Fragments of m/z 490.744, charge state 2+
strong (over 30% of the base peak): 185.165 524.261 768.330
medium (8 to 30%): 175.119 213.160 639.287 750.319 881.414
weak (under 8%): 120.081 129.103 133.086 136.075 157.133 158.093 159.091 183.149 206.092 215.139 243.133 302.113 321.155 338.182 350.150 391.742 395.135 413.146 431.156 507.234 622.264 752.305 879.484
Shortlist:
#1 VIEDWYR | 0.99
Modifications: none
Monoisotopic mass: 979.4763 Da
Observed mass: 979.473 Da
Annotation:
175.119: y1
338.182: y2
524.261: y3
639.287: y4
768.330: y5
881.414: y6
213.160: b2
158.093: y1-NH3
321.155: y2-NH3
507.234: y3-NH3
622.264: y4-NH3
750.319: y5-H2O
185.165: a2
215.139: int. IE-CO
243.133: int. IE
302.113: int. DW
350.150: int. WY
413.146: int. EDW-H2O
431.156: int. EDW
136.075: imm Y
159.091: imm W

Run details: Sampled organism(s): Homo sapiens. Fragmentation | HCD.